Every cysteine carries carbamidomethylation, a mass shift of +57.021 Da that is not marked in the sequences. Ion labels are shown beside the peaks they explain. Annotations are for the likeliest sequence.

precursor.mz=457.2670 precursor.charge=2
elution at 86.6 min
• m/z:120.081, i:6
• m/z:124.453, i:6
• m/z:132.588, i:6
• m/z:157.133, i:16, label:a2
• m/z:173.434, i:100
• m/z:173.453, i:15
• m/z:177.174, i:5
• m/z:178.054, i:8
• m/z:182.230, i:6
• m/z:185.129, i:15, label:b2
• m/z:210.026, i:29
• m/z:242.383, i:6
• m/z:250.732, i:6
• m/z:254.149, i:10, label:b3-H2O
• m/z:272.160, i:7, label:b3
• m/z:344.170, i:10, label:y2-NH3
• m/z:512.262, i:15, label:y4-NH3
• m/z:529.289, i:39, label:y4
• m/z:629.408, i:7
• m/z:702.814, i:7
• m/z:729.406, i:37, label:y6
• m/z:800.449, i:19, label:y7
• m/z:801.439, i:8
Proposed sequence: LASLPAWR (confidence 99%)
PTMs: none | Formula: C43H68N12O10 | Calculated monoisotopic mass: 912.5181 Da | Precursor mass error: +1.4 ppm | Explained intensity: 44% | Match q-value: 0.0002 | Neutral mass: 912.519 Da

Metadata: The sample is from Mus musculus. Immunoprecipitation of SLX/SLXL1 from mouse testis lysate followed by mass spectrometry. Testes from wild type, Slx knockout, Slxl1 knockout and double knockout males were compared to identify interacting proteins. Sample details: material: testis lysate; treatment: SLX/SLXL1 antibody immunoprecipitation. Digestion was done with trypsin. Fragmentation | HCD.